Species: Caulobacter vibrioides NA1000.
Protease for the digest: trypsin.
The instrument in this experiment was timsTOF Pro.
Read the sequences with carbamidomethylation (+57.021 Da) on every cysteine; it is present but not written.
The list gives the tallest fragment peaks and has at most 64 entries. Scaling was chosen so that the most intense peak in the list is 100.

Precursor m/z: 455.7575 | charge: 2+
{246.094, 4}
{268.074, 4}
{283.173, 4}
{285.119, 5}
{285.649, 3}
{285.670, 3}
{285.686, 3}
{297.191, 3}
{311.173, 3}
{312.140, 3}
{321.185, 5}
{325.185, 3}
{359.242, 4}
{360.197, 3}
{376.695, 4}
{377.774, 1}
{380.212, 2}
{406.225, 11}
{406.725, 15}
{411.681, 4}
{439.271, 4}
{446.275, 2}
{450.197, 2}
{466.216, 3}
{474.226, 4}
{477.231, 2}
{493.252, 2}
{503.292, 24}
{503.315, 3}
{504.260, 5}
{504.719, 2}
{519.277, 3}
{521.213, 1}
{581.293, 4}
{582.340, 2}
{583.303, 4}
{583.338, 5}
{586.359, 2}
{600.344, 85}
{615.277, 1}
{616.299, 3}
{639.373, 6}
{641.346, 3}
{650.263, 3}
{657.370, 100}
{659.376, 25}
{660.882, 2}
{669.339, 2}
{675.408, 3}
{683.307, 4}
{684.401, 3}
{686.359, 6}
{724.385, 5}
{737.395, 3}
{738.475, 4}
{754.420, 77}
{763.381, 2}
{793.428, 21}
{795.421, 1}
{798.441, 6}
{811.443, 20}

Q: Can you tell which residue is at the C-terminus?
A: Arginine, R.

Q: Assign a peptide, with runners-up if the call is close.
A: VGPGPGGLTR [very strong, 99%]

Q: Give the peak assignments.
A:
- 657.370: y7
- 600.344: y6
- 754.420: y8
- 503.292: y5
- 793.428: y9-H2O
- 811.443: y9
- 406.225: y9²⁺
- 504.260: b7-H2O
- 325.185: internal-PGGL
- 737.395: y8-NH3
- 311.173: b4
- 582.340: y6-H2O
- 446.275: y4

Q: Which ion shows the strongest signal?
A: The peak at m/z 657.370 is the ion y7, which here means the last 7 residues (GPGGLTR), charge 1+.

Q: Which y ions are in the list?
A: y4, y5, y6, y7, y8 and y9.

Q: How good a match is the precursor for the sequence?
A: The m/z calculates to 455.7589, so the error is -3.0 ppm.